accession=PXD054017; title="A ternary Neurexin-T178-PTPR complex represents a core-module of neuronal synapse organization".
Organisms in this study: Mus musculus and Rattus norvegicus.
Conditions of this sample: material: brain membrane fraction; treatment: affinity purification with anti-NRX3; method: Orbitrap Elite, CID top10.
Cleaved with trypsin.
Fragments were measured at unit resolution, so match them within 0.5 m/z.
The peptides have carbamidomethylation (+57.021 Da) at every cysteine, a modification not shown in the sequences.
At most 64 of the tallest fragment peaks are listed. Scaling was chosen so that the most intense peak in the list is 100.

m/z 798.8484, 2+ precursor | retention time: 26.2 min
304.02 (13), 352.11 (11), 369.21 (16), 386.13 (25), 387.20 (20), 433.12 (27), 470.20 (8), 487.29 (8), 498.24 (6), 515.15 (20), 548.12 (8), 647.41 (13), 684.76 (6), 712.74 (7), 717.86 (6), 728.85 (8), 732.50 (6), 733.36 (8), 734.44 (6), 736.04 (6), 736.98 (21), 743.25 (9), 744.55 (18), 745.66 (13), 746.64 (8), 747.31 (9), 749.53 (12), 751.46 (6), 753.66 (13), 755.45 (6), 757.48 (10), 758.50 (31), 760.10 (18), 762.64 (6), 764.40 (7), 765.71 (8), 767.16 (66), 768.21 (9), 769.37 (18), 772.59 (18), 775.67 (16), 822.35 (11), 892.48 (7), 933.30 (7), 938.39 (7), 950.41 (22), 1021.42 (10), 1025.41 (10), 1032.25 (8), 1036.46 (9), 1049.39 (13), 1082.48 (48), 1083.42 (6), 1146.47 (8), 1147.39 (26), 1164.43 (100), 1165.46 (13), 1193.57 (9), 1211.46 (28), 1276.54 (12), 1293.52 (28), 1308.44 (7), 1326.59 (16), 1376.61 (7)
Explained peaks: y2 +T[+27.9949]R 304.02, y3 +E 433.12, y4 +D 548.12, y7 +YQV 938.39, y8 +S 1025.41, y9 +G 1082.48, y10 +E 1211.46, y11 +D 1326.59, b3 +NRD 386.13, b4 +E 515.15, b7 +GSY 822.35, b8 +Q 950.41, b9 +V 1049.39, b10 +D 1164.43, b11 +E 1293.52, y11-H2O 1308.44, b3-NH3 369.21, b4-NH3 498.24, b8-NH3 933.30, b10-H2O 1146.47, b10-NH3 1147.39, b11-NH3 1276.54, a4 487.29, a9 1021.42, y5 or b11(2+) 647.41, y9 M+1 1083.42, b10 M+1 1165.46
Top candidate: NRDEGSYQVDET[+27.9949]R
ID confidence: high, 85%
PTMs: formylation on T12
Matched intensity: 53%
Bond coverage: 10 of 12
Order taken from the database: N1-R2, T12-R13